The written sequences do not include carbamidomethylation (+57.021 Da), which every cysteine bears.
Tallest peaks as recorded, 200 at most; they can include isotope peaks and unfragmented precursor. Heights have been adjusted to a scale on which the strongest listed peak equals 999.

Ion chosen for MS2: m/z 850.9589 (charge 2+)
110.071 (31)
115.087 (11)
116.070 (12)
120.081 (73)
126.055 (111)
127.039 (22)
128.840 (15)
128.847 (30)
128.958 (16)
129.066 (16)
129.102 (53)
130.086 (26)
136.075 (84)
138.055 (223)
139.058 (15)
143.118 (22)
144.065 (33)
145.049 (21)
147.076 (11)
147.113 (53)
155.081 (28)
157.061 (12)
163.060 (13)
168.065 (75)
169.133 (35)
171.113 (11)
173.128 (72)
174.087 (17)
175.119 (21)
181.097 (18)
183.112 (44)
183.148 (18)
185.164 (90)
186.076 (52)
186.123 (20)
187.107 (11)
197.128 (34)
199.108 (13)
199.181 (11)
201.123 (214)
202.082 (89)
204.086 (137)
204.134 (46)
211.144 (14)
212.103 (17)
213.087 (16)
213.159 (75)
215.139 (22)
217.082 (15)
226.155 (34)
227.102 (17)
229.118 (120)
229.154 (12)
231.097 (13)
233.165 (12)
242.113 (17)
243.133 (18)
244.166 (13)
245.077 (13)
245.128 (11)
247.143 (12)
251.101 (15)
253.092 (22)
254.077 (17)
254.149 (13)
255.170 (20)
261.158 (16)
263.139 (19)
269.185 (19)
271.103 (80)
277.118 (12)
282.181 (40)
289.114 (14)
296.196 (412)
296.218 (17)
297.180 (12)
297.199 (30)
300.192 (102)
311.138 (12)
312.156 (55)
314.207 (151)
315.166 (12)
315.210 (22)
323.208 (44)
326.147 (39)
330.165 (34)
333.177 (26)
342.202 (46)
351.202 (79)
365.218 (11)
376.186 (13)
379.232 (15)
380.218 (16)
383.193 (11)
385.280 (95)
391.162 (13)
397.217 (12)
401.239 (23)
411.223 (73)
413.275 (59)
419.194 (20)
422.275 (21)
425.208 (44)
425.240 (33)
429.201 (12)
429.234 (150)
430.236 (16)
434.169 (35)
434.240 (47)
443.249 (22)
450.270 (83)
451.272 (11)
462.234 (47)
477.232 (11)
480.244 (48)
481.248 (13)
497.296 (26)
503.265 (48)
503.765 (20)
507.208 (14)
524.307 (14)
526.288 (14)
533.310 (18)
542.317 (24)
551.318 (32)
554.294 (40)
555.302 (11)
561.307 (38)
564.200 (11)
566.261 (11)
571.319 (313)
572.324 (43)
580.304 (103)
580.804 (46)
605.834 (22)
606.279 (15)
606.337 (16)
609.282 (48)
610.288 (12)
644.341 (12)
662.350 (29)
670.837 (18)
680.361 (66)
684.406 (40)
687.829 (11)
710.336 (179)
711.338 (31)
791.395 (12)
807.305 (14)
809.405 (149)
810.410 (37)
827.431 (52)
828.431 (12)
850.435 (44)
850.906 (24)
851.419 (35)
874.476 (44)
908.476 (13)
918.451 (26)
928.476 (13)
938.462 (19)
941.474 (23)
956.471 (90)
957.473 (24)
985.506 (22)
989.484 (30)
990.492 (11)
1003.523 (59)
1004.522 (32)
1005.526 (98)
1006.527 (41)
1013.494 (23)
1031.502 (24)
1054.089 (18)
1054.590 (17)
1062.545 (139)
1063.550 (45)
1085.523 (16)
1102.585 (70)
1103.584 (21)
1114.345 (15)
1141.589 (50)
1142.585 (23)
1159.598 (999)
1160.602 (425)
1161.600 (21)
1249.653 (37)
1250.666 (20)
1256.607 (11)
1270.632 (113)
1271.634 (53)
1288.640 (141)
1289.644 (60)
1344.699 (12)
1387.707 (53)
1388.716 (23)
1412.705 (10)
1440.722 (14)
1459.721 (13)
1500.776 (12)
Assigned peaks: 147.113: y1+ +K | 204.134: y2+ +G | 333.177: y3+ +E | 480.244: y4+ +F | 609.282: y5+ +E | 710.336: y6+ +T | 809.405: y7+ +V | 908.476: y8+ +V | 1005.526: y9+ +P | 503.265: y9++ | 1062.545: y10+ +G | 1159.598: y11+ +P | 580.304: y11++ | 1288.640: y12+ +E | 1387.707: y13+ +V | 201.123: b2+ +IS | 314.207: b3+ +L | 413.275: b4+ +V | 542.317: b5+ +E | 129.102: y1-H2O+ | 130.086: y1-NH3+ | 186.123: y2-H2O+ | 187.107: y2-NH3+ | 315.166: y3-H2O+ | 462.234: y4-H2O+ | 791.395: y7-H2O+ | 1141.589: y11-H2O+ | 1270.632: y12-H2O+ | 183.112: b2-H2O+ | 296.196: b3-H2O+ | 524.307: b5-H2O+ | 173.128: a2+ | 385.280: a4+ | 155.081: internal-PG | 169.133: internal-PV-CO | 185.164: internal-LV-CO | 197.128: internal-PV | 199.108: internal-EP-CO | 213.087: internal-TE-H2O | 213.159: internal-LV | 227.102: internal-EP | 229.118: internal-VE | 231.097: internal-TE | 254.149: internal-GPV | 277.118: internal-EF | 282.181: internal-SLV-H2O | 300.192: internal-SLV | 312.156: internal-VTE-H2O | 330.165: internal-VTE | 342.202: internal-LVE | 351.202: internal-PGPV | 383.193: internal-VEPG | 429.234: internal-SLVE | 450.270: internal-PGPVV | 477.232: internal-VTEF | 507.208: internal-TEFE | 526.288: internal-PVVTE | 551.318: internal-PGPVVT | 120.081: immonium F | 297.199: b3-H2O+ isotope | 315.210: b3+ isotope | 430.236: internal-SLVE isotope | 451.272: internal-PGPVV isotope | 481.248: y4+ isotope | 503.765: y9++ isotope | 580.804: y11++ isotope | 610.288: y5+ isotope | 711.338: y6+ isotope | 810.410: y7+ isotope | 1006.527: y9+ isotope | 1063.550: y10+ isotope | 1142.585: y11-H2O+ isotope | 1160.602: y11+ isotope | 1161.600: y11+ 2nd isotope | 1271.634: y12-H2O+ isotope | 1289.644: y12+ isotope | 1388.716: y13+ isotope
Rank 1: ISLVEPGPVVTEFEGK 99%
Modified residues: none; Formula: C78H125N17O25; Monoisotopic mass: 1699.9033 Da; Bond coverage: 14 of 15; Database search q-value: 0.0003; Protein match: Retinol dehydrogenase 8 (RDH8, Q9N126); Location: 181-196; Neutral mass: 1699.903 Da; Order taken from the database: I1-S2

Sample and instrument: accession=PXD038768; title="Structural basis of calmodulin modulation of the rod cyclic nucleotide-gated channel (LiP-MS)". This one is from Bos taurus. Sample details: material: rod outer segment membranes. The protease here was trypsin. MS2 spectra: HCD, acquired on Orbitrap Exploris 480.